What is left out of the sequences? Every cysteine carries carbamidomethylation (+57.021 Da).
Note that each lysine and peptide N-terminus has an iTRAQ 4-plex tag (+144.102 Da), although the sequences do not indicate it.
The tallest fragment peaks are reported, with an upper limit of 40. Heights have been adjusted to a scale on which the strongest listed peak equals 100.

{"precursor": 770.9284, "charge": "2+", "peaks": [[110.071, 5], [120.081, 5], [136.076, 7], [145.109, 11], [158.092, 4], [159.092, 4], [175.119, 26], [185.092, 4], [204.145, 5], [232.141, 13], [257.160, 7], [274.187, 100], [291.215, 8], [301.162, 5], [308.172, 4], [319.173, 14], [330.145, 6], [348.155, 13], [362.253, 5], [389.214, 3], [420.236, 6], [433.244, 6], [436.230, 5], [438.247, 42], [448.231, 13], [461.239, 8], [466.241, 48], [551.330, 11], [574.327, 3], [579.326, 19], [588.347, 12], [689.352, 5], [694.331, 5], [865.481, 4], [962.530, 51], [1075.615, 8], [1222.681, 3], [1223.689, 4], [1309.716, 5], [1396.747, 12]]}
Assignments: 120.08 = imm(F), 136.08 = imm(Y), 145.11 = cleaved tag, 158.09 = y(1)-NH3, 175.12 = y(1), 185.09 = PS internal, 204.15 = a(1), 232.14 = b(1), 257.16 = y(2)-NH3, 274.19 = y(2), 301.16 = b(2)-H2O, 319.17 = b(2), 330.15 = PSY-H2O internal, 348.16 = PSY internal, 389.21 = y(3), 433.24 = y(7)++, 438.25 = a(3), 448.23 = b(3)-H2O, 461.24 = LPSY internal, 466.24 = b(3), 551.33 = a(4), 574.33 = PSYII internal, 579.33 = b(4), 689.35 = PSYIID internal, 865.48 = y(7), 962.53 = y(8), 1075.62 = y(9), 1222.68 = y(10), 1223.69 = y(10) M+1, 1309.72 = y(11)
Sequence: SSFLPSYIIDVR
Confidence in the match: confident, 99%
Modifications: only the fixed ones; Molecular formula: C69[13C]3H113N16[15N]O20; Precursor mass error: +0.2 ppm; Bond coverage: 8 of 11; Protein: Cleavage and polyadenylation specificity factor subunit 1 (Cpsf1, Q9EPU4); Neutral mass: 1539.842 Da; Stretches of unproven order: S6-I9

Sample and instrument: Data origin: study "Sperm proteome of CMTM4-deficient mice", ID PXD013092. The biological material was derived from Mus musculus. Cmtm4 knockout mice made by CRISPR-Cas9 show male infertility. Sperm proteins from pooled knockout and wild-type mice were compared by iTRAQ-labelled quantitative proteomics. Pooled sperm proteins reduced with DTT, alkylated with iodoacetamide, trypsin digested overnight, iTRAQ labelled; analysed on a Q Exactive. The enzyme used for digestion was trypsin. Acquisition instrument: Q Exactive.